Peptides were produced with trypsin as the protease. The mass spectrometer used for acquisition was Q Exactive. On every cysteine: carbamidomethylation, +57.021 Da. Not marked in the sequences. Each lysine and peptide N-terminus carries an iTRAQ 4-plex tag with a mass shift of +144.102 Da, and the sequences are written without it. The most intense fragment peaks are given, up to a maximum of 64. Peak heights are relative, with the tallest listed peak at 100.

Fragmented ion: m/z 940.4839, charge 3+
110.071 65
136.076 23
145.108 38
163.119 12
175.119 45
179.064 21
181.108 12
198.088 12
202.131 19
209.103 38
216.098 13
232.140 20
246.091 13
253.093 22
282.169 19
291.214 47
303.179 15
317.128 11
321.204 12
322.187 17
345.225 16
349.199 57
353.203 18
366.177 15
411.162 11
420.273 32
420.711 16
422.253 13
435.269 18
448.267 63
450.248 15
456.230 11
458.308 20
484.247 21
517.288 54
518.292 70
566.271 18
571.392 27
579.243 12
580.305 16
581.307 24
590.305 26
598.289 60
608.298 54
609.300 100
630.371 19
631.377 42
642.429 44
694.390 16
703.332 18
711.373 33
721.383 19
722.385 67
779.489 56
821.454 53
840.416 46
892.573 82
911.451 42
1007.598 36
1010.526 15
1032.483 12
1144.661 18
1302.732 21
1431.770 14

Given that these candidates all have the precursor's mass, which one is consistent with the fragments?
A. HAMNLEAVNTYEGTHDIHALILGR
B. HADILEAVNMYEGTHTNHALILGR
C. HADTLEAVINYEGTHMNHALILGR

Choice A, HAMNLEAVNTYEGTHDIHALILGR. b and y ion matches: 22 for A, 11 for B and 9 for C.

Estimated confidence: 0.99
Peak identities: y1+ at 175.119, y2+ at 232.140, y3+ at 345.225, y4+ at 458.308, y5+ at 571.392, y6+ at 642.429, y7+ at 779.489, y8+ at 892.573, y9+ at 1007.598, y10+ at 1144.661, y12+ at 1302.732, y13+ at 1431.770, b1+ at 282.169, b2+ at 353.203, b3+ at 484.247, b4+ at 598.289, b5+ at 711.373, b6+ at 840.416, b6++ at 420.711, b7+ at 911.451, b7++ at 456.230, b8+ at 1010.526, int(HA-CO) at 181.108, int(NT-H2O) at 198.088, int(HA) at 209.103, int(NT) at 216.098, int(MN) at 246.091, int(HD) at 253.093, int(AMN) at 317.128, int(IHA) at 322.187, int(HDI) at 366.177, int(GTHD) at 411.162, int(IHAL) at 435.269, immonium H at 110.071, immonium Y at 136.076, tag ion at 145.108